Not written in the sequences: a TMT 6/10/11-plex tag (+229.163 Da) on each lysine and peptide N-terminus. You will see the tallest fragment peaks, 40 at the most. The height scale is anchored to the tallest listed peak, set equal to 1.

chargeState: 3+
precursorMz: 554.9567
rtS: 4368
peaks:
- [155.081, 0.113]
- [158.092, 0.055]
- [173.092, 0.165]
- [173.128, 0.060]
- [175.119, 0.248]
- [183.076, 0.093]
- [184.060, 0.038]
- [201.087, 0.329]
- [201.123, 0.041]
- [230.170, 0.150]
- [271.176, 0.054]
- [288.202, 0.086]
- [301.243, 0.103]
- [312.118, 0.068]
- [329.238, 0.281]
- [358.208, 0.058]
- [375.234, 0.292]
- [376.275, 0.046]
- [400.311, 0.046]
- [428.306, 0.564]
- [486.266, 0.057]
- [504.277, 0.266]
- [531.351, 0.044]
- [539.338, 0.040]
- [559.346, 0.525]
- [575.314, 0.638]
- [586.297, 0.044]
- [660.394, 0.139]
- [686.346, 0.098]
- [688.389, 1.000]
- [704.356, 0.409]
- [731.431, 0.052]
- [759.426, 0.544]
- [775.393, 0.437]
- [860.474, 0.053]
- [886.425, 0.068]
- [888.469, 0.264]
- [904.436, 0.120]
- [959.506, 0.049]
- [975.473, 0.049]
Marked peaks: y1 +R at 175.119, y2 +I at 288.202, y3 +S at 375.234, y4 +E at 504.277, y5 +A at 575.314, y6 +E at 704.356, y7 +A at 775.393, y8 +E at 904.436, y9 +A at 975.473, b1 +V at 329.238, b2 +V at 428.306, b3 +M at 559.346, b4 +E at 688.389, b5 +A at 759.426, b6 +E at 888.469, b7 +A at 959.506, y1-17 at 158.092, y2-17 at 271.176, y3-17 at 358.208, y4-18 at 486.266, y6-18 at 686.346, y8-18 at 886.425, a1 at 301.243, a2 at 400.311, a3 at 531.351, a4 at 660.394, a5 at 731.431, a6 at 860.474, int(EA-28) at 173.092, int(SI-28) at 173.128, int(EA-18) at 183.076, int(EA) at 201.087, int(SI) at 201.123, whole tag at 230.170
Ranking:
#1 VVMEAEAEAESIR (confidence 0.99)
Mods: only the fixed ones; Chemical formula: C67[13C]4H120N17[15N]O25S; Theoretical neutral mass: 1661.8497 Da; Mass error: -0.9 ppm; Explained intensity: 96%; Cleavages seen: 12 of 12; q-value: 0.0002; Protein: Flotillin-1 (Flo1, O61491); Protein positions: 308-320; Order not fixed by the main ion series: none

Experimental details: Taxonomy: Drosophila melanogaster. Recorded for this sample: run type: fraction series; strain: w1118; material: thorax (skeletal muscle), male; mixed conditions: age 1 week and 8 weeks; fraction: 2. The proteins underwent trypsin digestion. How were the spectra acquired? On Orbitrap Fusion, using HCD.